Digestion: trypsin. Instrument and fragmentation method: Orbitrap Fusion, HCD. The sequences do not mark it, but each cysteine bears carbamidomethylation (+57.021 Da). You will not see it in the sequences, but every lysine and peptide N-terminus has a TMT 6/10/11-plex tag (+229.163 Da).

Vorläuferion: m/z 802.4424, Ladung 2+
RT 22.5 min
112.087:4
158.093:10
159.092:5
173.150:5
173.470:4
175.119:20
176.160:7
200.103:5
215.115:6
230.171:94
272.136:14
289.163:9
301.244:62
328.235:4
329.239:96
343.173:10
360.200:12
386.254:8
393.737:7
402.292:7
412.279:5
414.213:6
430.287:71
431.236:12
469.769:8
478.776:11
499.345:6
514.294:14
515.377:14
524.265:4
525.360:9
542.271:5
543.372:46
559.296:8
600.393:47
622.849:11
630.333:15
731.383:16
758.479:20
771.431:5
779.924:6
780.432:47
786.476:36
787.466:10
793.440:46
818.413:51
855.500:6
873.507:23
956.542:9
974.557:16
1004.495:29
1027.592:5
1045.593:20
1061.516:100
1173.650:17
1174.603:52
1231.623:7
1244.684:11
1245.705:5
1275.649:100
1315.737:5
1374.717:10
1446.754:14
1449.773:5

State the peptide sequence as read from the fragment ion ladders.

Precursor at m/z 802.4424 and 2+, hence neutral mass 1602.870 Da.

y series, reading in from the C-terminus, initial value water plus a proton (19.018):
y1 175.119: +156.101 = R
y(n) 289.163: +114.044 = maybe N, or G + G
y(n) 360.200: +71.037 = A
y(n) 431.236: +71.036 = A
y(n) 559.296: +128.060 = Q
y(n) 630.333: +71.037 = A
y(n) 731.383: +101.050 = T
y(n) 818.413: +87.030 = S
y(n) 1004.495: +186.082 = W
y(n) 1061.516: +57.021 = G
y(n) 1174.603: +113.087 = L/I
y(n) 1275.649: +101.046 = T
Subtract the last y ion from the whole peptide (MH+): 328.23 = V with the terminal +229.16

The b ions, taken from the N-terminus, build up from a proton (1.007):
b1 329.239: +328.232 = V with the terminal +229.16
b2 430.287: +101.048 = T
b3 543.372: +113.085 = L/I
b4 600.393: +57.021 = G
b5 786.476: +186.083 = W
b6 873.507: +87.031 = S
b7 974.557: +101.050 = T
b8 1045.593: +71.036 = A
b9 1173.650: +128.057 = Q
b10 1244.684: +71.034 = A
b11 1315.737: +71.053 = A
From: last b ion; to: whole peptide (MH+ - H2O); difference: 270.13 = tentatively N + R, order unknown

Partial sequence: VTLGWSTAQAA<114.044>R. Any L could be I.

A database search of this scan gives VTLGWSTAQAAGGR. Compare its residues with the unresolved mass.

114.044 Da is GG, whose residues add up to 114.043.
The peptide's calculated mass is 1602.868 Da.

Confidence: almost certain
Fragment annotation:
- y13+, 1275.649
- y11+, 1061.516
- b1+, 329.239
- whole tag, 230.171
- b2+, 430.287
- a1+, 301.244
- y12+, 1174.603
- y9+, 818.413
- b4+, 600.393
- b3+, 543.372
- prec-H2O++, 793.440
- b5+, 786.476
- y10+, 1004.495
- b6+, 873.507
- y1+, 175.119
- b8+, 1045.593
- a5+, 758.479
- b9+, 1173.650
- y8+, 731.383
- b7+, 974.557
- y7+, 630.333
- y3-NH3+, 272.136
- a3+, 515.377
- y4+, 360.200
- y5+, 431.236
- b10+, 1244.684
- y1-NH3+, 158.093
- y4-NH3+, 343.173
- y3+, 289.163
- b7-H2O+, 956.542
- b3-H2O+, 525.360
- y6+, 559.296
- a2+, 402.292
- y5-NH3+, 414.213
- b6-H2O+, 855.500
- y2-NH3+, 215.115
- y6-NH3+, 542.271
- b11+, 1315.737
- imm W, 159.092
- b2-H2O+, 412.279
- int(AQ), 200.103
- imm R-NH3, 112.087